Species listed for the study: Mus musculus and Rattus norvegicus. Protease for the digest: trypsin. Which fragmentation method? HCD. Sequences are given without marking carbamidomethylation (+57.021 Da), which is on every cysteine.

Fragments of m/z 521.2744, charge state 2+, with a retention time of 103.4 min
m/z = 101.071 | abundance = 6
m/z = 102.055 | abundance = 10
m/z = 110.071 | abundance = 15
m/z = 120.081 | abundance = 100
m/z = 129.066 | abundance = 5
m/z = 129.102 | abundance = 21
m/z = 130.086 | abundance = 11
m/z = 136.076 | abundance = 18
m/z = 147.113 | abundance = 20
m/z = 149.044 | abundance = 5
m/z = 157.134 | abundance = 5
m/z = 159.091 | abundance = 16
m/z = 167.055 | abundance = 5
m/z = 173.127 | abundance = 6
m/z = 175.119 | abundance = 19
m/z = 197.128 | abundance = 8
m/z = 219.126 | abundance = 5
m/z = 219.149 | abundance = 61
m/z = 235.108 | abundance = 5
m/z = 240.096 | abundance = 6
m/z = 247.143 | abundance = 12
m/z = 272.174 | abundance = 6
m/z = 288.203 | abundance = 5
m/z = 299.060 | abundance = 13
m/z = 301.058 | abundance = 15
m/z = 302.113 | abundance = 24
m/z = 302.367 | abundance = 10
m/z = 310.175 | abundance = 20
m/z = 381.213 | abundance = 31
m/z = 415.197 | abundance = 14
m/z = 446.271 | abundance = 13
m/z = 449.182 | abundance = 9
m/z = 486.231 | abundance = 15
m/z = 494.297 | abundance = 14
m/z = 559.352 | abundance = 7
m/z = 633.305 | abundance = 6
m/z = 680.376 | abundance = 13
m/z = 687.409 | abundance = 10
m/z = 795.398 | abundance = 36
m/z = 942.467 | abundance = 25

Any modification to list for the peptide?
None to report.

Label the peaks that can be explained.
y1 +K at 147.113 | y2 +Y at 310.175 | y3 +A at 381.213 | y4 +I at 494.297 | y5 +W at 680.376 | y6 +D at 795.398 | y7 +F at 942.467 | b2 +VF at 247.143 | y1-H2O at 129.102 | y1-NH3 at 130.086 | a2 at 219.149 | internal-AY at 235.108 | internal-DW at 302.113 | internal-DWI at 415.197 | internal-FDW at 449.182 | internal-DWIA at 486.231 | imm F at 120.081 | imm Y at 136.076 | imm W at 159.091

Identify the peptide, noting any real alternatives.
VFDWIAYK (confidence 99%)

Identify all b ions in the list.
b2.

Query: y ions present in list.
y1, y2, y3, y4, y5, y6 and y7.

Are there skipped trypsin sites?
No missed cleavages.

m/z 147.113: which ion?
The annotation at m/z 147.113 is y1, which stands for the last residue (K), charge 1+.